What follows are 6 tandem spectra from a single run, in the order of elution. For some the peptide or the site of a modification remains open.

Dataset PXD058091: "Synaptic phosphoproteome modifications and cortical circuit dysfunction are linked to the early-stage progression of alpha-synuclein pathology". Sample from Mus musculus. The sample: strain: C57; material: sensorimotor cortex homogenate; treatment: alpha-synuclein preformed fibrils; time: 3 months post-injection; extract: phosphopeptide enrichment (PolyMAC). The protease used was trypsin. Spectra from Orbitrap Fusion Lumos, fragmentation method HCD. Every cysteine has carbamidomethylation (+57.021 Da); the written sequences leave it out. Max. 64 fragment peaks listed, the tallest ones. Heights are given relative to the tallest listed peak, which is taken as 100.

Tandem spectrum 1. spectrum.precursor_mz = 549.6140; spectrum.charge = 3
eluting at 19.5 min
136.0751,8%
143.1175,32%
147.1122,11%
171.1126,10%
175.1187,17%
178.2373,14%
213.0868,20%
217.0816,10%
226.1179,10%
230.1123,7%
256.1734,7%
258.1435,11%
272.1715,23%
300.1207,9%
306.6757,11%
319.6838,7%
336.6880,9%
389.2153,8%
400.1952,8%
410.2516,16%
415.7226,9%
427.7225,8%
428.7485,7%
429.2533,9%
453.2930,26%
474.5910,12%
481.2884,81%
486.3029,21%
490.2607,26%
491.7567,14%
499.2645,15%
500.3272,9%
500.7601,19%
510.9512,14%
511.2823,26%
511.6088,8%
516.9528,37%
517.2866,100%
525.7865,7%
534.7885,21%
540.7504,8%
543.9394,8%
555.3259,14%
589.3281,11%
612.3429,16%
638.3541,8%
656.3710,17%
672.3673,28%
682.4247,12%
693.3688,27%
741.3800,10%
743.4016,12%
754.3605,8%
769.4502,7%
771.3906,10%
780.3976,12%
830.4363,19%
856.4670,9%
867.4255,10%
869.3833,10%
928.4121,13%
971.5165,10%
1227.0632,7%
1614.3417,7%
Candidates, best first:
1) RVPGAPDSSLS[Phospho]PQKK | 0.75
2) RVPGAPDSS[Phospho]LSPQKK | 0.20
Too few site-determining ions to place the modification firmly.
Species: Mus musculus | Observed mass: 1645.820 Da
Identified fragments under the best match:
136.0751,8% = ?
143.1175,32% = ?
147.1122,11% = y1
171.1126,10% = ?
175.1187,17% = ?
178.2373,14% = ?
213.0868,20% = ?
217.0816,10% = ?
226.1179,10% = internal PGA
230.1123,7% = ?
256.1734,7% = b2
258.1435,11% = ?
272.1715,23% = ?
300.1207,9% = internal PDS
306.6757,11% = ?
319.6838,7% = ?
336.6880,9% = ?
389.2153,8% = ?
400.1952,8% = ?
410.2516,16% = b4
415.7226,9% = ?
427.7225,8% = ?
428.7485,7% = y8-H3PO4 2+
429.2533,9% = ?
453.2930,26% = a5
474.5910,12% = ?
481.2884,81% = b5
486.3029,21% = ?
490.2607,26% = ?
491.7567,14% = ?
499.2645,15% = ?
500.3272,9% = y4
500.7601,19% = ?
510.9512,14% = ?
511.2823,26% = ?
511.6088,8% = ?
516.9528,37% = p-H3PO4 3+
517.2866,100% = ?
525.7865,7% = ?
534.7885,21% = y10-H3PO4 2+
540.7504,8% = ?
543.9394,8% = p-NH3 3+
555.3259,14% = ?
589.3281,11% = ?
612.3429,16% = ?
638.3541,8% = ?
656.3710,17% = ?
672.3673,28% = ?
682.4247,12% = y6-H3PO4
693.3688,27% = b7
741.3800,10% = ?
743.4016,12% = ?
754.3605,8% = ?
769.4502,7% = y7-H3PO4
771.3906,10% = ?
780.3976,12% = b8
830.4363,19% = ?
856.4670,9% = ?
867.4255,10% = b9
869.3833,10% = ?
928.4121,13% = ?
971.5165,10% = y9-H3PO4
1227.0632,7% = ?
1614.3417,7% = ?

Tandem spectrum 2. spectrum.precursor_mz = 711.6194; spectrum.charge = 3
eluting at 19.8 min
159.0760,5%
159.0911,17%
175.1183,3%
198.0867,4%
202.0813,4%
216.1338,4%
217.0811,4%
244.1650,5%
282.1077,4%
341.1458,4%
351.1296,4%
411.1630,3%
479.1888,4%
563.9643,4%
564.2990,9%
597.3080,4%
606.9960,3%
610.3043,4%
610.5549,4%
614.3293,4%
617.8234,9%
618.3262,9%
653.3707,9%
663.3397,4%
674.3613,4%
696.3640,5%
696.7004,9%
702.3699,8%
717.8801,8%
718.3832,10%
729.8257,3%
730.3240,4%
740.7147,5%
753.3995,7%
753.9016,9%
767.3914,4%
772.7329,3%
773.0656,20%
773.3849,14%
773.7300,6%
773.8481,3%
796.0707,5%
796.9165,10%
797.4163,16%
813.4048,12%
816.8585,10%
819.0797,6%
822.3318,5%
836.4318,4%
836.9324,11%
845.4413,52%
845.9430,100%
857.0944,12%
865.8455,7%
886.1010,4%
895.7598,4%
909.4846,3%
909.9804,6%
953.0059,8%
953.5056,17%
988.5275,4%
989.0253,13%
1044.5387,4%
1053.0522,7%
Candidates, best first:
1) TDWSSGDASRPSSDSADS[Phospho]PK | 0.80
2) another sequence or form | 0.20
Observed mass: 2131.836 Da
Identified fragments:
159.0760,5% = ?
159.0911,17% = immonium W
175.1183,3% = ?
198.0867,4% = ?
202.0813,4% = ?
216.1338,4% = ?
217.0811,4% = b2
244.1650,5% = y2
282.1077,4% = ?
341.1458,4% = ?
351.1296,4% = ?
411.1630,3% = y3
479.1888,4% = ?
563.9643,4% = ?
564.2990,9% = ?
597.3080,4% = ?
606.9960,3% = ?
610.3043,4% = ?
610.5549,4% = ?
614.3293,4% = ?
617.8234,9% = ?
618.3262,9% = ?
653.3707,9% = ?
663.3397,4% = ?
674.3613,4% = ?
696.3640,5% = ?
696.7004,9% = ?
702.3699,8% = ?
717.8801,8% = ?
718.3832,10% = ?
729.8257,3% = y15-H3PO4 2+
730.3240,4% = y15-H3PO4 2+ 13C
740.7147,5% = ?
753.3995,7% = ?
753.9016,9% = ?
767.3914,4% = ?
772.7329,3% = ?
773.0656,20% = ?
773.3849,14% = ?
773.7300,6% = ?
773.8481,3% = ?
796.0707,5% = ?
796.9165,10% = ?
797.4163,16% = ?
813.4048,12% = ?
816.8585,10% = y17-H3PO4 2+
819.0797,6% = ?
822.3318,5% = y16 2+
836.4318,4% = ?
836.9324,11% = ?
845.4413,52% = ?
845.9430,100% = ?
857.0944,12% = ?
865.8455,7% = y17 2+
886.1010,4% = ?
895.7598,4% = ?
909.4846,3% = ?
909.9804,6% = ?
953.0059,8% = ?
953.5056,17% = ?
988.5275,4% = ?
989.0253,13% = ?
1044.5387,4% = ?
1053.0522,7% = ?

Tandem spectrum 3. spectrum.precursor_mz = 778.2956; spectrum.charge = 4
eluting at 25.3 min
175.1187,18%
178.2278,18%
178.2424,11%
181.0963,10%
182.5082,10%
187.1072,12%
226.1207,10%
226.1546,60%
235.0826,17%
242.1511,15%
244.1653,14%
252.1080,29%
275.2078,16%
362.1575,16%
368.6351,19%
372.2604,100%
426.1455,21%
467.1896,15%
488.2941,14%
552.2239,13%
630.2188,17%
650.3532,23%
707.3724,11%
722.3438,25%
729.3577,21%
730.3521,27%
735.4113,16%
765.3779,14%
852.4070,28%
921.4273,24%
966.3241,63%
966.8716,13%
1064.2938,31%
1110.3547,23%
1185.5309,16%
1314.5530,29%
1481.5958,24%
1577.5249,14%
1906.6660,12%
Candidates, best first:
1) HNQGDS[Phospho]DDDVEEAHPMDGNDSDYDPKK | 0.90
Explained intensity: 58% | Backbone bonds with an ion: 9 of 26 | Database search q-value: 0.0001 | Species: Mus musculus | Observed mass: 3109.153 Da | Residues the ladder does not order: H1-N2, Q3-D5, S6-D9, V10-H14, P15-D20, Y23-D24
Identified fragments:
175.1187,18% = ?
178.2278,18% = ?
178.2424,11% = ?
181.0963,10% = ?
182.5082,10% = ?
187.1072,12% = ?
226.1207,10% = ?
226.1546,60% = internal PK
235.0826,17% = b2-NH3
242.1511,15% = ?
244.1653,14% = ?
252.1080,29% = b2
275.2078,16% = y2
362.1575,16% = b3-H2O
368.6351,19% = b7-H3PO4 2+
372.2604,100% = y3
426.1455,21% = b8-H3PO4 2+
467.1896,15% = internal EEAH
488.2941,14% = ?
552.2239,13% = b5
630.2188,17% = internal PMDGND
650.3532,23% = y5
707.3724,11% = ?
722.3438,25% = ?
729.3577,21% = ?
730.3521,27% = ?
735.4113,16% = ?
765.3779,14% = y6
852.4070,28% = y7
921.4273,24% = ?
966.3241,63% = b9-H3PO4
966.8716,13% = ?
1064.2938,31% = b9
1110.3547,23% = ?
1185.5309,16% = ?
1314.5530,29% = ?
1481.5958,24% = y13
1577.5249,14% = ?
1906.6660,12% = ?

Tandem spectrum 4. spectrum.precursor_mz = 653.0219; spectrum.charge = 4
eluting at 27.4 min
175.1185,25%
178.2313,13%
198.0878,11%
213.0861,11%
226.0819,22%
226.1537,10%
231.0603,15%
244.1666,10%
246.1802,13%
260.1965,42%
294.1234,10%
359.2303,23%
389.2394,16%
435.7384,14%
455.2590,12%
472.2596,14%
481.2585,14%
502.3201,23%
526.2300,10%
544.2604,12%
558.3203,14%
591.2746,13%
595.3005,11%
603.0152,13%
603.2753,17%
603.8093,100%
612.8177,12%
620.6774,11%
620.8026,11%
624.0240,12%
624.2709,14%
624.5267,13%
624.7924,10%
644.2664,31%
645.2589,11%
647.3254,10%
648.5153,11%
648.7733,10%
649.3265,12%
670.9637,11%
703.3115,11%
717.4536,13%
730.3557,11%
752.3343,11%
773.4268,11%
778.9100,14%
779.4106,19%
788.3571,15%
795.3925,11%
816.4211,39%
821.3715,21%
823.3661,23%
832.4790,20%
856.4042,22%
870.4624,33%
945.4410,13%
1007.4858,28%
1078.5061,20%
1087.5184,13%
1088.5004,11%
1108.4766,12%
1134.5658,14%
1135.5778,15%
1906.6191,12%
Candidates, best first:
1) QNGS[Phospho]NDSDRYSDNDEDSKIELK | 0.45
2) QNGSNDS[Phospho]DRYSDNDEDSKIELK | 0.20
3) QNGSNDSDRY[Phospho]SDNDEDSKIELK | 0.10
4) QNGSNDSDRYS[Phospho]DNDEDSKIELK | 0.10
Too few site-determining ions to place the modification firmly.
Species: Mus musculus | Observed mass: 2608.058 Da
Identified fragments under the best match:
175.1185,25% = ?
178.2313,13% = ?
198.0878,11% = ?
213.0861,11% = ?
226.0819,22% = b2-NH3
226.1537,10% = ?
231.0603,15% = ?
244.1666,10% = ?
246.1802,13% = ?
260.1965,42% = y2
294.1234,10% = ?
359.2303,23% = y6 2+
389.2394,16% = y3
435.7384,14% = ?
455.2590,12% = ?
472.2596,14% = y8-H2O 2+
481.2585,14% = y8 2+
502.3201,23% = y4
526.2300,10% = ?
544.2604,12% = ?
558.3203,14% = ?
591.2746,13% = ?
595.3005,11% = ?
603.0152,13% = ?
603.2753,17% = ?
603.8093,100% = ?
612.8177,12% = ?
620.6774,11% = ?
620.8026,11% = ?
624.0240,12% = ?
624.2709,14% = ?
624.5267,13% = ?
624.7924,10% = ?
644.2664,31% = ?
645.2589,11% = ?
647.3254,10% = ?
648.5153,11% = p-H2O 4+
648.7733,10% = p-NH3 4+
649.3265,12% = ?
670.9637,11% = ?
703.3115,11% = ?
717.4536,13% = y6
730.3557,11% = ?
752.3343,11% = ?
773.4268,11% = ?
778.9100,14% = ?
779.4106,19% = ?
788.3571,15% = ?
795.3925,11% = ?
816.4211,39% = ?
821.3715,21% = ?
823.3661,23% = ?
832.4790,20% = y7
856.4042,22% = y14 2+
870.4624,33% = ?
945.4410,13% = ?
1007.4858,28% = ?
1078.5061,20% = ?
1087.5184,13% = ?
1088.5004,11% = ?
1108.4766,12% = ?
1134.5658,14% = ?
1135.5778,15% = ?
1906.6191,12% = ?

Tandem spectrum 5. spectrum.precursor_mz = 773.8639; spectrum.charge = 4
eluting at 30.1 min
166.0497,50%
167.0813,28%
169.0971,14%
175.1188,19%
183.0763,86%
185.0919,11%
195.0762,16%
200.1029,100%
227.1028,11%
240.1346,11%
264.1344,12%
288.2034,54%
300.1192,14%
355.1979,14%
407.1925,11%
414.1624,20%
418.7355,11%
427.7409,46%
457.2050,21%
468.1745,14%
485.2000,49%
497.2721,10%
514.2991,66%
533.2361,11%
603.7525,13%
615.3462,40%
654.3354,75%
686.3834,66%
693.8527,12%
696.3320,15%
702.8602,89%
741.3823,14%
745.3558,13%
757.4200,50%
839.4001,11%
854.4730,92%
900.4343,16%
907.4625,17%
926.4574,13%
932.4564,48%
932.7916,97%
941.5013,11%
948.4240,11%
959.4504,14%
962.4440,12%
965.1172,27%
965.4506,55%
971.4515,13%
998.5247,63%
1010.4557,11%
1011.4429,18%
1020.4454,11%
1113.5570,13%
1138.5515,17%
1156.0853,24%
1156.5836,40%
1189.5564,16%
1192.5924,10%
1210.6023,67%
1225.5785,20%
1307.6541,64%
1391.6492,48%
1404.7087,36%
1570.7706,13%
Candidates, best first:
1) AQPSDNAPEKGNKS[Phospho]PSPPPDGSPAATPEIR | 0.50
2) AQPSDNAPEKGNKSPS[Phospho]PPPDGSPAATPEIR | 0.45
Too few site-determining ions to place the modification firmly.
Species: Mus musculus | Observed mass: 3091.426 Da
Identified fragments under the best match:
166.0497,50% = ?
167.0813,28% = internal PS-H2O
169.0971,14% = internal AP
175.1188,19% = y1
183.0763,86% = b2-NH3
185.0919,11% = internal PS
195.0762,16% = ?
200.1029,100% = b2
227.1028,11% = internal PE
240.1346,11% = internal PAA
264.1344,12% = ?
288.2034,54% = y2
300.1192,14% = internal PSD
355.1979,14% = internal PEK
407.1925,11% = internal PPPD
414.1624,20% = internal PSDN
418.7355,11% = y8-H2O 2+
427.7409,46% = y8 2+
457.2050,21% = ?
468.1745,14% = ?
485.2000,49% = internal PSDNA
497.2721,10% = y4-NH3
514.2991,66% = y4
533.2361,11% = ?
603.7525,13% = ?
615.3462,40% = y5
654.3354,75% = y13 2+
686.3834,66% = y6
693.8527,12% = y14-H2O 2+
696.3320,15% = ?
702.8602,89% = y14 2+
741.3823,14% = ?
745.3558,13% = ?
757.4200,50% = y7
839.4001,11% = ?
854.4730,92% = y8
900.4343,16% = ?
907.4625,17% = ?
926.4574,13% = ?
932.4564,48% = ?
932.7916,97% = ?
941.5013,11% = y9
948.4240,11% = ?
959.4504,14% = ?
962.4440,12% = ?
965.1172,27% = y28 3+
965.4506,55% = y28 3+ 13C
971.4515,13% = ?
998.5247,63% = y10
1010.4557,11% = ?
1011.4429,18% = ?
1020.4454,11% = ?
1113.5570,13% = y11
1138.5515,17% = ?
1156.0853,24% = y23-H3PO4 2+
1156.5836,40% = y23-H3PO4 2+ 13C
1189.5564,16% = ?
1192.5924,10% = y12-H2O
1210.6023,67% = y12
1225.5785,20% = ?
1307.6541,64% = y13
1391.6492,48% = ?
1404.7087,36% = y14
1570.7706,13% = ?

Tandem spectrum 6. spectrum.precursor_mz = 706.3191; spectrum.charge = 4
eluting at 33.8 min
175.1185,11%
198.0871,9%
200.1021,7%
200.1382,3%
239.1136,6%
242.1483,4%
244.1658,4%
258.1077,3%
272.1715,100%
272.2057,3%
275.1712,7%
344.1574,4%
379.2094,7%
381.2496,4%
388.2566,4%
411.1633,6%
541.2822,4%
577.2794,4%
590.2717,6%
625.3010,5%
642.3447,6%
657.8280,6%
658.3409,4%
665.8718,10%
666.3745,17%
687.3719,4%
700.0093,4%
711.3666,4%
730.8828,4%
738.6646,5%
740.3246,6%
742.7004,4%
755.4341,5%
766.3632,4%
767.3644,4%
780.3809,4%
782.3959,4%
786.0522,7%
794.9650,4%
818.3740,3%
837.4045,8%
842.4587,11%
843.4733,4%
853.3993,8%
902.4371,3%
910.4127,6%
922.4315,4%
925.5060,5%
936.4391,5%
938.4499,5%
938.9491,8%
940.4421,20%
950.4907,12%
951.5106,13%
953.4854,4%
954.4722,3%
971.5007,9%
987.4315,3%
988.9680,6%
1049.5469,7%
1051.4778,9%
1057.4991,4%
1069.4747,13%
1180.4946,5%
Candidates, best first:
1) LQHT[Phospho]GPADDGATRS[Phospho]PSIDSIQKDPR | 0.25
2) LQHTGPADDGATRS[Phospho]PS[Phospho]IDSIQKDPR | 0.15
3) LQHT[Phospho]GPADDGATRSPS[Phospho]IDSIQKDPR | 0.05
4) LQHTGPADDGAT[Phospho]RS[Phospho]PSIDSIQKDPR | 0.05
5) another sequence or form | 0.50
Too few site-determining ions to place the modification firmly.
Observed mass: 2821.247 Da
Identified fragments under the best match:
175.1185,11% = y1
198.0871,9% = ?
200.1021,7% = ?
200.1382,3% = ?
239.1136,6% = ?
242.1483,4% = b2
244.1658,4% = ?
258.1077,3% = ?
272.1715,100% = y2
272.2057,3% = ?
275.1712,7% = ?
344.1574,4% = ?
379.2094,7% = b3
381.2496,4% = ?
388.2566,4% = ?
411.1633,6% = ?
541.2822,4% = ?
577.2794,4% = ?
590.2717,6% = ?
625.3010,5% = ?
642.3447,6% = ?
657.8280,6% = ?
658.3409,4% = ?
665.8718,10% = ?
666.3745,17% = ?
687.3719,4% = ?
700.0093,4% = ?
711.3666,4% = ?
730.8828,4% = ?
738.6646,5% = ?
740.3246,6% = ?
742.7004,4% = ?
755.4341,5% = ?
766.3632,4% = ?
767.3644,4% = ?
780.3809,4% = ?
782.3959,4% = ?
786.0522,7% = ?
794.9650,4% = ?
818.3740,3% = ?
837.4045,8% = ?
842.4587,11% = ?
843.4733,4% = y7
853.3993,8% = ?
902.4371,3% = ?
910.4127,6% = ?
922.4315,4% = ?
925.5060,5% = ?
936.4391,5% = ?
938.4499,5% = ?
938.9491,8% = ?
940.4421,20% = ?
950.4907,12% = ?
951.5106,13% = ?
953.4854,4% = ?
954.4722,3% = ?
971.5007,9% = ?
987.4315,3% = ?
988.9680,6% = ?
1049.5469,7% = ?
1051.4778,9% = ?
1057.4991,4% = ?
1069.4747,13% = ?
1180.4946,5% = ?